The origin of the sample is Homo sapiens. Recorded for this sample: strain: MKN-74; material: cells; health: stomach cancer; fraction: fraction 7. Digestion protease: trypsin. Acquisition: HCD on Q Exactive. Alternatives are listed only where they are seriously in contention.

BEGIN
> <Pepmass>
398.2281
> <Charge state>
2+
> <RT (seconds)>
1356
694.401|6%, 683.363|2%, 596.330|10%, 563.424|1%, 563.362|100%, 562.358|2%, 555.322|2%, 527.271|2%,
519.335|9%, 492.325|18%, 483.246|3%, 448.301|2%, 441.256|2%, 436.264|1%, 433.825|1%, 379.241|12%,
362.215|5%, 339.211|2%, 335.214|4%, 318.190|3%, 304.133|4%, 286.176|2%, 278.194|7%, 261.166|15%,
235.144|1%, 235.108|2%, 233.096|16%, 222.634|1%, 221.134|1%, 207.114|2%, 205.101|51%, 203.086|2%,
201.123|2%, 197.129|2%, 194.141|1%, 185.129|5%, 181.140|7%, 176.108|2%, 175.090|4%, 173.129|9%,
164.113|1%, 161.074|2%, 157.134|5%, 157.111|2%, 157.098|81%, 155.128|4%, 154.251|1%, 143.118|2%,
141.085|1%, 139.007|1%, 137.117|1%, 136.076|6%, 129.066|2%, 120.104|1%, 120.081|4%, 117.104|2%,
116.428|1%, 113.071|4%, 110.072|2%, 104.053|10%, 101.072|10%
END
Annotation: 181.140: y1 +R(+6.02); 278.194: y2 +P; 379.241: y3 +T; 492.325: y4 +I; 563.362: y5 +A; 694.401: y6 +M; 233.096: b2 +TM; 304.133: b3 +A; 164.113: y1-NH3; 261.166: y2-NH3; 362.215: y3-NH3; 205.101: a2; 157.134: internal-AI-CO; 175.090: internal-MA-CO; 185.129: internal-AI; 203.086: internal-MA; 286.176: internal-AIT; 104.053: imm. M
Top candidate: TMAITPR(+6.02) [0.99]
PTMs: a heavy SILAC label on R7
Theoretical neutral mass: 794.4416 Da
Precursor error: +0.1 ppm
Explained intensity: 58%
Bonds covered: 6 of 6
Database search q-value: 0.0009
Species: Homo sapiens
Neutral mass: 794.442 Da
Order not fixed by the main ion series: none